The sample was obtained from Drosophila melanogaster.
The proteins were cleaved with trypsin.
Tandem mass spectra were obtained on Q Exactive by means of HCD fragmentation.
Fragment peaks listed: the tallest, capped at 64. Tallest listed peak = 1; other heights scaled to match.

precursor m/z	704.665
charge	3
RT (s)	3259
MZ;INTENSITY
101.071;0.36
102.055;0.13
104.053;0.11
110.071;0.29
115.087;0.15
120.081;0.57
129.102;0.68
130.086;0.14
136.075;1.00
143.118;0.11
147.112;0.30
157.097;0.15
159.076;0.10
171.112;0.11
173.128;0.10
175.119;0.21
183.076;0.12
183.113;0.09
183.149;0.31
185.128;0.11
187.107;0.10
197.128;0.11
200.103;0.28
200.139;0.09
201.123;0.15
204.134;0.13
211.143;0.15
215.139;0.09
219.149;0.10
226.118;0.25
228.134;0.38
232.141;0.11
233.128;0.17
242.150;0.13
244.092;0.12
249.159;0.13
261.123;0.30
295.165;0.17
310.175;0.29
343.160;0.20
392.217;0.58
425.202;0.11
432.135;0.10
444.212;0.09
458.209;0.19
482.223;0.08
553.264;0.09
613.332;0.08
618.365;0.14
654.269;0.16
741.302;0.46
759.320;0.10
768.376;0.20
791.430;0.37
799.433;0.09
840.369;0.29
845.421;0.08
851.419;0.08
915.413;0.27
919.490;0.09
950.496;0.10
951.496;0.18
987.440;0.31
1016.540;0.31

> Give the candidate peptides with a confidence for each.
GVAFHQQM[+15.9949]PLFVSGGDDYK (almost certain)

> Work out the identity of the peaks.
101.07: imm(Q), 104.05: imm(M), 110.07: imm(H), 120.08: imm(F), 129.10: a2, 130.09: y1-NH3, 136.08: imm(Y), 143.12: int(VA-CO), 147.11: y1, 157.10: b2, 171.11: int(VA), 183.15: int(PL-CO), 187.11: int(VS), 200.14: a3, 211.14: int(PL), 228.13: b3, 310.18: y2, 425.20: y3, 458.21: b8 2+, 654.27: y6, 741.30: y7, 768.38: b7, 840.37: y8, 851.42: b8-CH4SO, 915.41: b8, 987.44: y9

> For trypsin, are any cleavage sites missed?
No site was missed.

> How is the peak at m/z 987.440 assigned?
The annotation at m/z 987.440 is y9, which stands for the last 9 residues (FVSGGDDYK), charge 1+.